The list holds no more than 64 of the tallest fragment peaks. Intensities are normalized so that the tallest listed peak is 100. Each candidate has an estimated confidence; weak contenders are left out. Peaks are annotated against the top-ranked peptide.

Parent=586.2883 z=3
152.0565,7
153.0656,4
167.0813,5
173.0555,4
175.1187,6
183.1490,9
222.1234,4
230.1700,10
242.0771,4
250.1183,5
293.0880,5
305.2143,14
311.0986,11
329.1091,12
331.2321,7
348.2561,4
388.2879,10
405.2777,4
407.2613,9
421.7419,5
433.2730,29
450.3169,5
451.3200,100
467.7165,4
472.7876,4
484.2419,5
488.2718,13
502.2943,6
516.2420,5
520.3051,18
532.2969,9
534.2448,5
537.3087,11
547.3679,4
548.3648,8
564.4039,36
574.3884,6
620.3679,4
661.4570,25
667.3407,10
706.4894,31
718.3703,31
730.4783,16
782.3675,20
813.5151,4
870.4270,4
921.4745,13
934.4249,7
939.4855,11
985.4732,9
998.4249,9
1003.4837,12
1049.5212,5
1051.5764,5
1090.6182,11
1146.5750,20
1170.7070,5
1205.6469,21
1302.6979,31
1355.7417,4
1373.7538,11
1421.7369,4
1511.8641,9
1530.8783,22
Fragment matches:
451.3200  y(1)
564.4039  y(2)
718.3703  b(4)-CH4SO
433.2730  b(1)
661.4570  y(3)
782.3675  b(4)
520.3051  b(2)
730.4783  y(4)-H3PO4
305.2143  intact tag
667.3407  b(3)
998.4249  b(6)-H3PO4
331.2321  y(3)++
502.2943  b(2)-H2O
405.2777  a(1)
Proposed peptides: {"(tmtpro)-QSM(ox)DM(ox)S(ph)PIK(tmtpro)": "secure"}
Modified residues: a TMTpro tag on the N-terminus, oxidation on M3, oxidation on M5, phosphorylation on S6 and a TMTpro tag on K9
Precursor error: -0.2 ppm
Intensity explained: 43%
Backbone bonds with an ion: 7 of 8
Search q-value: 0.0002
Taxon: Mus musculus

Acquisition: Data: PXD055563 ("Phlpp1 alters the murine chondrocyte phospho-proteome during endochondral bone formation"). The sample analysed here came from Mus musculus. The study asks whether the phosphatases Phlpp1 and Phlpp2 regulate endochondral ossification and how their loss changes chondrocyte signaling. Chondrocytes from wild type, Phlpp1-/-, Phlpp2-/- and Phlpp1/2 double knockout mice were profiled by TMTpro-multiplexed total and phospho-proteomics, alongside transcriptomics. Sample conditions: material: chondrocytes; extract: phosphopeptide enriched (Fe-NTA); fraction: 10. The protease used was trypsin. Spectra from Orbitrap Fusion Lumos.